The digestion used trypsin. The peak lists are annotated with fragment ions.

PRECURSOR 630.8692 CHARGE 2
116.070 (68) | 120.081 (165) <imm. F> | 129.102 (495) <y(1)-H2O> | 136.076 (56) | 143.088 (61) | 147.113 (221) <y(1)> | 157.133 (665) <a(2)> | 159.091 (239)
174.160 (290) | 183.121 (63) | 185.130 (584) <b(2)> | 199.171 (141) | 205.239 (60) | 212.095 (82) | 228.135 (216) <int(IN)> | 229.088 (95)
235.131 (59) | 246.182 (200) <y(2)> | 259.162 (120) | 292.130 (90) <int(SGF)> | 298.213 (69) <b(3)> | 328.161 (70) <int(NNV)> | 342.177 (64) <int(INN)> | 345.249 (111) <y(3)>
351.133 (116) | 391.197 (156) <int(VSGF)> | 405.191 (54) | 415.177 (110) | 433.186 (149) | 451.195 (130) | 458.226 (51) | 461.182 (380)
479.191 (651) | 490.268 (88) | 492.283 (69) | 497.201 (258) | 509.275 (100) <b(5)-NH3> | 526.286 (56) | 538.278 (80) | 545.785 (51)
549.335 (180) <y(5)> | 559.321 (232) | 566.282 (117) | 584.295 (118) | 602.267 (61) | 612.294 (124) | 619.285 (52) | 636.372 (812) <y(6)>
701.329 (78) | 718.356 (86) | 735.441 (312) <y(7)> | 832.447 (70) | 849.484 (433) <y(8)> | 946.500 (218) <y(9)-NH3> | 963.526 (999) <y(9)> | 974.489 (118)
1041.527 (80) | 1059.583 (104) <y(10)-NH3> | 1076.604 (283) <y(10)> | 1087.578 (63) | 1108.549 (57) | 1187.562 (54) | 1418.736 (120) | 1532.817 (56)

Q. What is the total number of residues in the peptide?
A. A total of 12 residues.

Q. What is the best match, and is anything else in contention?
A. ALINNVSGFVVK, confident

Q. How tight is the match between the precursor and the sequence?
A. Calculated m/z 630.8692 implies an error of +0.1 ppm.